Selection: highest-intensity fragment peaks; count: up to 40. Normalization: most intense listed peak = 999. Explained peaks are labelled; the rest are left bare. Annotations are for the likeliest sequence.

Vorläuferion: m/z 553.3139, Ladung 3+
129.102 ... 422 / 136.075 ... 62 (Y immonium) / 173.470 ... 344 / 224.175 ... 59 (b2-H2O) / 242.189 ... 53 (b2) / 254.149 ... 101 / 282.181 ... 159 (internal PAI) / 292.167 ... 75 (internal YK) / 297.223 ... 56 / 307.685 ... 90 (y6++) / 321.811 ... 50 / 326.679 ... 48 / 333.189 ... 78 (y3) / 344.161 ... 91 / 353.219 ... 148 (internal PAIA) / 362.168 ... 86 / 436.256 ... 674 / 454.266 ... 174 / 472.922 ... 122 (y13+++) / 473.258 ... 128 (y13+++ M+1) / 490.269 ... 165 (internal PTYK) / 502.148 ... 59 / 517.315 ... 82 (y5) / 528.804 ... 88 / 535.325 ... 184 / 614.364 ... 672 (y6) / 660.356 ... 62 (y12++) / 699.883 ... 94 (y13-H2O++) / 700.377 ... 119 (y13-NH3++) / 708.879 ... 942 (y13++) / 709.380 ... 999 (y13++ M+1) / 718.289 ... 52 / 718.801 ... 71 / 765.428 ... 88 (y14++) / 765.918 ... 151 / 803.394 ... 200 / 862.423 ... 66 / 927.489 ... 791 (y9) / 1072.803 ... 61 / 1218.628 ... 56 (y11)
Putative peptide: KLPTYKPTDPAIASR
Reliability: 99%
Alternative assignments: none
Modifications: none | Chemical formula: C75H124N20O22 | Calculated mass: 1656.9199 Da | Precursor mass error: -0.0 ppm | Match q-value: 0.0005 | Taxon: Schizosaccharomyces japonicus

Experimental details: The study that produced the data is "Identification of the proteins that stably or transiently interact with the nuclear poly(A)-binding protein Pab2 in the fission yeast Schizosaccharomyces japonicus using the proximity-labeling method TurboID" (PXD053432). The sample was taken from Schizosaccharomyces japonicus. Conditions of this sample: material: vegetative cells; genotype: parental strain (untagged); treatment: no bait (parental control); extract: streptavidin enrichment of biotinylated proteins. Digest: trypsin. The instrument in this experiment was Orbitrap Fusion; ions were fragmented by HCD.